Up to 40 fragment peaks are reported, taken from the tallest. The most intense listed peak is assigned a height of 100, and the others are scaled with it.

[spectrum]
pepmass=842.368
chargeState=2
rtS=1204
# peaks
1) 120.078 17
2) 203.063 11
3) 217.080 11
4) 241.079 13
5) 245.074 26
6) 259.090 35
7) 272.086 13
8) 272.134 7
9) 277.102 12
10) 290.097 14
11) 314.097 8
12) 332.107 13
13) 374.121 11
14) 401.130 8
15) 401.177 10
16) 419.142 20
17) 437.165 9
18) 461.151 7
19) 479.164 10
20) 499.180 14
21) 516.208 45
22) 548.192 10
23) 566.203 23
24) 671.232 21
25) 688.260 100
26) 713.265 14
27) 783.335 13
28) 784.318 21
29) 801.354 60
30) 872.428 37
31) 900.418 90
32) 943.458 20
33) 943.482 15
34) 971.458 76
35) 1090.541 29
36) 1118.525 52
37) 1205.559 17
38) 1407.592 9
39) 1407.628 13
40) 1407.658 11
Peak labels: 120.078 [imm. F], 259.090 [y2-H2O], 272.086 [int(SSD-H2O)], 272.134 [b2], 277.102 [y2], 290.097 [int(SSD)], 314.097 [int(SDE-H2O)], 332.107 [int(SDE)], 374.121 [y3-H2O], 401.177 [b3], 419.142 [int(SSDE)], 437.165 [int(FSSD)], 461.151 [y4-H2O], 479.164 [y4], 499.180 [b4-NH3], 516.208 [b4], 548.192 [y5-H2O], 566.203 [y5], 671.232 [b6-NH3], 688.260 [b6], 713.265 [y6], 783.335 [b7-H2O], 784.318 [y7], 801.354 [b7], 872.428 [a8], 900.418 [b8], 943.458 [a9], 971.458 [b9], 1090.541 [a10], 1118.525 [b10], 1205.559 [b11], 1407.592 [b13]
Peptide call: RDEDGDLVAFSSDEE 0.99
Modifications: none; Calculated monoisotopic mass: 1682.6908 Da; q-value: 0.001; Protein match: Sequestosome-1 (SQSTM1, Q13501); Protein positions: 68-82; Taxon: Homo sapiens; Precursor neutral mass: 1682.721 Da

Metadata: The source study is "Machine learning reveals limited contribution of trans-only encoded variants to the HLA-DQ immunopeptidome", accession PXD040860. The sample was sourced from Homo sapiens. Sample details: run type: fraction series; strain: IHW09075; material: HLA-homozygous B lymphoblastoid cells; medium: RPMI with 15% fetal bovine serum and sodium pyruvate; extract: HLA-DQ-bound peptides (SPVL3 antibody affinity eluate); fraction: RP-HPLC fraction 20. Enzyme: none (no digestion step). Acquisition was done on TripleTOF 5600.